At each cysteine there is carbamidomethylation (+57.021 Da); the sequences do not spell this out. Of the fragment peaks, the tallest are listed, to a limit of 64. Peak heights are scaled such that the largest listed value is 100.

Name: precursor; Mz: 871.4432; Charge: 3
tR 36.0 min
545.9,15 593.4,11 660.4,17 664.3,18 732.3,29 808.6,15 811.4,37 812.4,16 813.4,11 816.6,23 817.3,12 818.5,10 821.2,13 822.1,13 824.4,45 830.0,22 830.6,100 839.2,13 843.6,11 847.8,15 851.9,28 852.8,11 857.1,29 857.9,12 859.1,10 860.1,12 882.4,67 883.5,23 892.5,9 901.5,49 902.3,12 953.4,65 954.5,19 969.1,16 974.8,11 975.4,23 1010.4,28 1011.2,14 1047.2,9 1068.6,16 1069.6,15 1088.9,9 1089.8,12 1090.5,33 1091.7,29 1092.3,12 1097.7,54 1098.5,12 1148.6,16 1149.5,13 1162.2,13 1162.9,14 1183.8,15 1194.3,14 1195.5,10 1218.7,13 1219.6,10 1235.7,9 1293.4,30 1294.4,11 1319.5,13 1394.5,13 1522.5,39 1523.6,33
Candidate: AAFEGAENRTFVTQHAAFAYLAAR (confident, 99%)
Theoretical neutral mass: 2611.2932 Da
Bonds covered: 13 of 23
Protein match: Zinc transport system substrate-binding protein (C8U37_1051, A0A2T5IMP8)
Residues: 204-227
Fragment ions:
545.9,15 [y10 2+] 593.4,11 [?] 660.4,17 [y12 2+] 664.3,18 [y6] 732.3,29 [y20 3+] 808.6,15 [?] 811.4,37 [y7] 812.4,16 [y7 M+1] 813.4,11 [?] 816.6,23 [?] 817.3,12 [?] 818.5,10 [?] 821.2,13 [?] 822.1,13 [?] 824.4,45 [y22 3+] 830.0,22 [?] 830.6,100 [b15 2+] 839.2,13 [?] 843.6,11 [?] 847.8,15 [?] 851.9,28 [?] 852.8,11 [?] 857.1,29 [?] 857.9,12 [?] 859.1,10 [?] 860.1,12 [?] 882.4,67 [y8] 883.5,23 [y8 M+1] 892.5,9 [?] 901.5,49 [b17 2+] 902.3,12 [?] 953.4,65 [y9] 954.5,19 [y9 M+1] 969.1,16 [y17 2+] 974.8,11 [?] 975.4,23 [b18 2+] 1010.4,28 [b19 2+] 1011.2,14 [?] 1047.2,9 [?] 1068.6,16 [?] 1069.6,15 [?] 1088.9,9 [?] 1089.8,12 [?] 1090.5,33 [y10] 1091.7,29 [?] 1092.3,12 [?] 1097.7,54 [y20 2+] 1098.5,12 [?] 1148.6,16 [b21 2+] 1149.5,13 [?] 1162.2,13 [y21 2+] 1162.9,14 [?] 1183.8,15 [?] 1194.3,14 [?] 1195.5,10 [?] 1218.7,13 [y11] 1219.6,10 [?] 1235.7,9 [y22 2+] 1293.4,30 [?] 1294.4,11 [?] 1319.5,13 [?] 1394.5,13 [b13] 1522.5,39 [b14] 1523.6,33 [b14 M+1]

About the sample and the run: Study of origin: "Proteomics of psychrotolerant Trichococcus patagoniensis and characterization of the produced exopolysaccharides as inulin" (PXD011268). Sample origin: Trichococcus patagoniensis. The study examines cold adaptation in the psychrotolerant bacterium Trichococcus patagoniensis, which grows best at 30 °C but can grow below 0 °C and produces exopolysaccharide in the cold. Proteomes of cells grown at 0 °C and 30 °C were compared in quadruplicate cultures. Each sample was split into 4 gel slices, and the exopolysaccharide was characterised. Recorded for this sample: strain: DSM 18806T; material: cells; treatment: growth at 0 °C; extract: French press lysate, in-gel tryptic digest; fraction: gel slice b. Protease for the digest: trypsin. Tandem mass spectra were obtained on LTQ Orbitrap by means of CID fragmentation. MS2 resolution: low (0.5 m/z tolerance).